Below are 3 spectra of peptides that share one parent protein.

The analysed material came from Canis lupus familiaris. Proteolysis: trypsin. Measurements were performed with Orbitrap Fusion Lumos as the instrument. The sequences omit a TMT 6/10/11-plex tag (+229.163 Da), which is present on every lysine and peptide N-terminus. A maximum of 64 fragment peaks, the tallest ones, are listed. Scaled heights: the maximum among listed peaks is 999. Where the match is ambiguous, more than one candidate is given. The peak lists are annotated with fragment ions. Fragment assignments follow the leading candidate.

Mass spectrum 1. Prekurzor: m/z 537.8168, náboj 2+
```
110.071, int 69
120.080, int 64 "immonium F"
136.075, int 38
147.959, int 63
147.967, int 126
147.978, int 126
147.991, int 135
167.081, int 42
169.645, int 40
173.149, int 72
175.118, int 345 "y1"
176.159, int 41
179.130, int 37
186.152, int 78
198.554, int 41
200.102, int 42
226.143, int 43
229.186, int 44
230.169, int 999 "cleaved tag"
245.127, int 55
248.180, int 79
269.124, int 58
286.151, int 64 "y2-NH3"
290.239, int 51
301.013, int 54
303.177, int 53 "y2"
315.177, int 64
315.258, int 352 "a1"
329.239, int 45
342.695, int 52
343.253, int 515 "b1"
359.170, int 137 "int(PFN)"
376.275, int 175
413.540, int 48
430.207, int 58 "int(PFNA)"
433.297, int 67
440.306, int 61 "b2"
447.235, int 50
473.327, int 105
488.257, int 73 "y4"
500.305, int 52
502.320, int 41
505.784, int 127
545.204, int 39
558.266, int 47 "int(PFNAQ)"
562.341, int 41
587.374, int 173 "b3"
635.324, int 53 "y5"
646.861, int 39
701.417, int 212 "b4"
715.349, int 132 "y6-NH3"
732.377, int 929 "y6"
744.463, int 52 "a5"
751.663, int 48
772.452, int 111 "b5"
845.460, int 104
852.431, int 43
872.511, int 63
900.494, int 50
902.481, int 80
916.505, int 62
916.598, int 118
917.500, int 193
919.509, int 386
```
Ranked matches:
1) LPFNAQR: 0.99

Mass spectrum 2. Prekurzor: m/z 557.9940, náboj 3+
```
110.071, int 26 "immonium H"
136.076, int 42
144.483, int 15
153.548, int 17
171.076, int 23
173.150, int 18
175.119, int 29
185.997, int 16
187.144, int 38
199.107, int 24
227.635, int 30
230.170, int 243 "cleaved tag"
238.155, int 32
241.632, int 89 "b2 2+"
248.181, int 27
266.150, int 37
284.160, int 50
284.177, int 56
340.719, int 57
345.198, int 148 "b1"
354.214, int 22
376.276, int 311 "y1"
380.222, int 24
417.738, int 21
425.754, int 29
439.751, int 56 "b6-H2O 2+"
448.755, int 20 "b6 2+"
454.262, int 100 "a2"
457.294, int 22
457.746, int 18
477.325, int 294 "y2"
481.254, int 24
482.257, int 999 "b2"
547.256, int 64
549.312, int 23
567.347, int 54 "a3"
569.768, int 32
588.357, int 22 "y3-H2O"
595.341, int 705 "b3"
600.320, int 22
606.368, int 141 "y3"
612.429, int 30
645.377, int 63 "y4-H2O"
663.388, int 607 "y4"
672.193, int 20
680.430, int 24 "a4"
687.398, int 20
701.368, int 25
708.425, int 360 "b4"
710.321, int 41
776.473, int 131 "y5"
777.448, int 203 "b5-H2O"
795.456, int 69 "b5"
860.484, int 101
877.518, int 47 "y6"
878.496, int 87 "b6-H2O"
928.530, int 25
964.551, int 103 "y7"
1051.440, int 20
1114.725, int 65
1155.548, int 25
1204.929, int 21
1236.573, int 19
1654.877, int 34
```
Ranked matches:
1) DHILSTLGETK: 0.99

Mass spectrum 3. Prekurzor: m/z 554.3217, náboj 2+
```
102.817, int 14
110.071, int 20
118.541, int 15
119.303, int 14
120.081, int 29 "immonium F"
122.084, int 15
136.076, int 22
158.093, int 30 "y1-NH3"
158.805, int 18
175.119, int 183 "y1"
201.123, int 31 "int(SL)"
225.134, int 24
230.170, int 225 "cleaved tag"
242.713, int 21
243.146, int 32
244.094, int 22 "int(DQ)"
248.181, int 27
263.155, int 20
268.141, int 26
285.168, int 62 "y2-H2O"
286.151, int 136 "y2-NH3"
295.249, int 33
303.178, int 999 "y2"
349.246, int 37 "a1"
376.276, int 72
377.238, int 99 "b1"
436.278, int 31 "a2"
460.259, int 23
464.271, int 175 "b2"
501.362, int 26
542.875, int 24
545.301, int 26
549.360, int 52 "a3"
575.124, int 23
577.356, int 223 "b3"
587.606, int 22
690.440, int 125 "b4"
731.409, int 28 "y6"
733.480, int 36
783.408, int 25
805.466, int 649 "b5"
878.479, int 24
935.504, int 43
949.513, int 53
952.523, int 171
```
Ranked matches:
1) FSLLDQR: 0.99

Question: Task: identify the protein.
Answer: BTB domain and CNC homolog 1 (BACH1, A0A8C0RLH0).

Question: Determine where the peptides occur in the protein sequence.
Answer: FSLLDQR (157-163), LPFNAQR (530-536), DHILSTLGETK (632-642).

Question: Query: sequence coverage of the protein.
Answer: A total of 25 of 773 residues (3%).